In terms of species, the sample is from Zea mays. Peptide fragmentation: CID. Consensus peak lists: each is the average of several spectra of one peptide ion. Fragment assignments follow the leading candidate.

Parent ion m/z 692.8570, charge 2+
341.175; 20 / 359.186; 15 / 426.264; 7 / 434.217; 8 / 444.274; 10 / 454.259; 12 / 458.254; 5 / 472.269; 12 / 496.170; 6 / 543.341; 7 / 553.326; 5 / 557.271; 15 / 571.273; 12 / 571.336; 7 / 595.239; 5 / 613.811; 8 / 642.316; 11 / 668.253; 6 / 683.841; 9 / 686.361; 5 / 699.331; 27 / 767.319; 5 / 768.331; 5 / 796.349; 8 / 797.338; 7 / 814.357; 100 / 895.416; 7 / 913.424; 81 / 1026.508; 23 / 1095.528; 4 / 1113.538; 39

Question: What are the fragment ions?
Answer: 434.22 -> y4, 571.27 -> y5, 642.32 -> y6, 699.33 -> y7, 814.36 -> y8, 913.42 -> y9, 1026.51 -> y10, 1113.54 -> y11, 557.27 -> y11++, 613.81 -> y12++, 359.19 -> b4, 472.27 -> b5, 571.34 -> b6, 686.36 -> b7, 796.35 -> y8-H2O, 797.34 -> y8-NH3, 895.42 -> y9-H2O, 1095.53 -> y11-H2O, 341.18 -> b4-H2O, 454.26 -> b5-H2O, 553.33 -> b6-H2O, 444.27 -> a5, 543.34 -> a6, 683.84 -> precursor-H2O++

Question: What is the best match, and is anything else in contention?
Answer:
- TGISLVN[Deamidated]GAHDTAK [0.99]

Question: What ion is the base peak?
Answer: Peak at m/z 814.357, assigned y8: the last 8 residues (NGAHDTAK), charge 1+.

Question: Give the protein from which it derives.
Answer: Eukaryotic translation initiation factor 5 (EIF5, P55876), residues 73 to 86.

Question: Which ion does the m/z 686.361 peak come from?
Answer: m/z 686.361 = b7; the first 7 residues (TGISLVN), charge 1+.